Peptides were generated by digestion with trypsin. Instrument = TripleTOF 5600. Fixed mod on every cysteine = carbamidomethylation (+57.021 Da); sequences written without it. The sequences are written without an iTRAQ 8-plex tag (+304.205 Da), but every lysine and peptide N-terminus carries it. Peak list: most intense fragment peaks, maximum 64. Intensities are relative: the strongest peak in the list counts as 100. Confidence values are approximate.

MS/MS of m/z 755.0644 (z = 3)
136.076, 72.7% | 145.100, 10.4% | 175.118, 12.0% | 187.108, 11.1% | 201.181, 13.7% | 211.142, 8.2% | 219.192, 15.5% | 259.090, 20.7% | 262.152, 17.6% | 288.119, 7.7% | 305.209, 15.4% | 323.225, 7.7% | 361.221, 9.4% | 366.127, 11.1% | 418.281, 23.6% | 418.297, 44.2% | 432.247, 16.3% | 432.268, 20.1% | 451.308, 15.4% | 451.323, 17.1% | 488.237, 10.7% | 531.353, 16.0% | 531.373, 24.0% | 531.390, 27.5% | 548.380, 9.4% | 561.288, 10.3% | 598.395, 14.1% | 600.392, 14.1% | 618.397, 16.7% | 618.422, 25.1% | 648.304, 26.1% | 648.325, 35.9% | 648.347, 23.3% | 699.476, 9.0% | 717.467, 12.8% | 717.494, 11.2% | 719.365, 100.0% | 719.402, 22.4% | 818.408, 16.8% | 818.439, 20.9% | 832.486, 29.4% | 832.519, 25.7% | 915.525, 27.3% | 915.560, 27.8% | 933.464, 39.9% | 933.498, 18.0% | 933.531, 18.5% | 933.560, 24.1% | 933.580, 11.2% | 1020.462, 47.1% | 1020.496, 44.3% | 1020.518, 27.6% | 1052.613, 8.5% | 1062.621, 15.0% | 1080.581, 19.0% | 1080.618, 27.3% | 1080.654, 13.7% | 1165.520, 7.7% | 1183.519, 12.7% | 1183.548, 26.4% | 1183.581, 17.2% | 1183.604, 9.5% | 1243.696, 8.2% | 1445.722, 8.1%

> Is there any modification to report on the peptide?
Modifications to report: none.

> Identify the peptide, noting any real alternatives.
LISVDTFYSDVASEAVSR
Chance of being right: 99%

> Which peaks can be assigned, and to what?
y1 at 175.118, y2 at 262.152, y3 at 361.221, y5 at 561.288, y6 at 648.325, y7 at 719.365, y8 at 818.439, y9 at 933.464, y10 at 1020.496, y11 at 1183.548, b1 at 418.297, b2 at 531.373, b3 at 618.422, b4 at 717.494, b5 at 832.519, b6 at 933.560, b7 at 1080.618, b8 at 1243.696, b10 at 1445.722, b3-H2O at 600.392, b4-H2O at 699.476, b6-H2O at 915.560, b7-H2O at 1062.621, internal SV at 187.108, internal ASE at 288.119, internal YSD at 366.127, imm(Y) at 136.076

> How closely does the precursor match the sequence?
The calculated m/z is 755.0635, so the error is +1.2 ppm.

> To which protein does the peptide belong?
Pterin-binding domain-containing protein (Ahy_A07g037254, A0A445CI71), residues 451 to 468; number of other genes with the same peptide: 2.

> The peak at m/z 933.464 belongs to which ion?
The peak at m/z 933.464 is the ion y9, which here means the last 9 residues (DVASEAVSR), charge 1+.

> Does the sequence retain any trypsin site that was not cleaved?
None present.